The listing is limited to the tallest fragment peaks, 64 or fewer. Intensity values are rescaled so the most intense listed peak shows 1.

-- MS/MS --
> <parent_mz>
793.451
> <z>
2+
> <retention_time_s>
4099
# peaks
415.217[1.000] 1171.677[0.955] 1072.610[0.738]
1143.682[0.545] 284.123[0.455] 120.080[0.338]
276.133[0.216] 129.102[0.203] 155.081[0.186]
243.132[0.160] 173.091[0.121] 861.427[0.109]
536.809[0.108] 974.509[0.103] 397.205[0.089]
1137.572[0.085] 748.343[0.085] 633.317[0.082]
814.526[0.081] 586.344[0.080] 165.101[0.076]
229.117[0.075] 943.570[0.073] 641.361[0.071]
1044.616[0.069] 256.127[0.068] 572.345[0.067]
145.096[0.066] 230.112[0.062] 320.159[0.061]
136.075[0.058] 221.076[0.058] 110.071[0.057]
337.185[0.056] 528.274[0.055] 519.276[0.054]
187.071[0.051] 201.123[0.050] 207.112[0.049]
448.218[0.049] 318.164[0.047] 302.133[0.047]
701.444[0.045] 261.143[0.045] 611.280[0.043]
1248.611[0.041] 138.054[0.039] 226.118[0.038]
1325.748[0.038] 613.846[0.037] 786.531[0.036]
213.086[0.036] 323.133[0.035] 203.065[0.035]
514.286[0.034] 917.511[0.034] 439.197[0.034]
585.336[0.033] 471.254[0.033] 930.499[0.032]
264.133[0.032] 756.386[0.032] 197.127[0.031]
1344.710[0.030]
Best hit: KIGRFVIEEVPGEL - 99%
Modified residues: none | Elemental formula: C73H120N18O21 | Monoisotopic mass: 1584.8875 Da | Intensity explained: 68%
Fragment annotation:
| m/z | ion |
|---|---|
| 261.143 | y(2)+ |
| 318.164 | y(3)+ |
| 415.217 | y(4)+ |
| 514.286 | y(5)+ |
| 1344.710 | y(12)+ |
| 701.444 | b(6)+ |
| 814.526 | b(7)+ |
| 943.570 | b(8)+ |
| 1072.610 | b(9)+ |
| 536.809 | b(9)++ |
| 1171.677 | b(10)+ |
| 586.344 | b(10)++ |
| 1325.748 | b(12)+ |
| 243.132 | y(2)-H2O+ |
| 397.205 | y(4)-H2O+ |
| 786.531 | a(7)+ |
| 1044.616 | a(9)+ |
| 1143.682 | a(10)+ |
| 155.081 | internal-PG |
| 187.071 | internal-GE |
| 197.127 | internal-VP |
| 201.123 | internal-EV-CO |
| 229.117 | internal-EV |
| 284.123 | internal-PGE |
| 120.080 | immonium F |

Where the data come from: The sample originates from Homo sapiens. The sample: material: tumor tissue; clinical group: clear cell renal cell carcinoma; extract: HLA class II peptides (Tü39 and L243 immunoprecipitation). Was there a digestion step? No, the peptides were measured without protease treatment. Which instrument and fragmentation? LTQ Orbitrap and HCD.